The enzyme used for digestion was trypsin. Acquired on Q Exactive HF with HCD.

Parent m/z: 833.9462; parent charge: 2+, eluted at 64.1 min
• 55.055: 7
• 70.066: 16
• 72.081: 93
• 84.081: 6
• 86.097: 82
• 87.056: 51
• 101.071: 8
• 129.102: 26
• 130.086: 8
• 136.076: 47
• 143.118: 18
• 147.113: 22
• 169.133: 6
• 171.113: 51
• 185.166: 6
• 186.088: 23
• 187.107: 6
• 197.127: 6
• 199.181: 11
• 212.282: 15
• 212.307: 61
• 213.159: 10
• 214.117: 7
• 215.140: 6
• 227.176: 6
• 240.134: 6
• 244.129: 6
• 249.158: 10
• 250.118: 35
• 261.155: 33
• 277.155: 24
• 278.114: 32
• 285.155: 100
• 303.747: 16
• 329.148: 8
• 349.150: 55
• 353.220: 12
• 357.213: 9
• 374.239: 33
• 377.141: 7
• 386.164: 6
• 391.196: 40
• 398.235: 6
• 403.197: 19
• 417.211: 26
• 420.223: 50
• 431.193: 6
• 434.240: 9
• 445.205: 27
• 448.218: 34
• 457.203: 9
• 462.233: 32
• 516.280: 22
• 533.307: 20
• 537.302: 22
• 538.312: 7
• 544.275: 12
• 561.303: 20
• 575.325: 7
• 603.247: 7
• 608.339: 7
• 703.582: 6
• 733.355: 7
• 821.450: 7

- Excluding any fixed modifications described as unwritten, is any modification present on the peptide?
  No modifications to list.

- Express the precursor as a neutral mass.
  1665.878 Da, i.e. (m/z − 1.00728) × 2.

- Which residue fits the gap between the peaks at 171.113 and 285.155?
  Taking the difference yields 114.042, in agreement with asparagine (N), residue mass 114.043.

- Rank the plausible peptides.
  VANYLIGDVNAYLNK
Assignment confidence: almost certain
Competing matches: none

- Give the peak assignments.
  72.08 imm V | 84.08 imm K-NH3 | 86.10 imm L/I | 87.06 imm N | 129.10 y1-H2O | 130.09 y1-NH3 | 136.08 imm Y | 143.12 a2 | 147.11 y1 | 171.11 b2 | 186.09 int(AN) | 199.18 int(LI-CO) | 214.12 int(VN) | 227.18 int(LI) | 244.13 y2-NH3 | 249.16 int(YL-CO) | 250.12 int(NY-CO) | 261.16 y2 | 277.16 int(YL) | 278.11 int(NY) | 285.16 b3 | 349.15 int(ANY) | 357.21 y3-NH3 | 374.24 y3 | 386.16 int(GDVN) | 391.20 int(NYL) | 420.22 a4 | 431.19 b4-NH3 | 448.22 b4 | 462.23 int(ANYL) | 533.31 a5 | 537.30 y4 | 544.28 b5-NH3 | 561.30 b5 | 608.34 y5 | 821.45 y7

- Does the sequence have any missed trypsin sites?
  Count: 0.

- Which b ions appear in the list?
  b2, b3, b4 and b5.

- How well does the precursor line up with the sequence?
  Since the calculated m/z is 833.9436, the error works out to +3.1 ppm.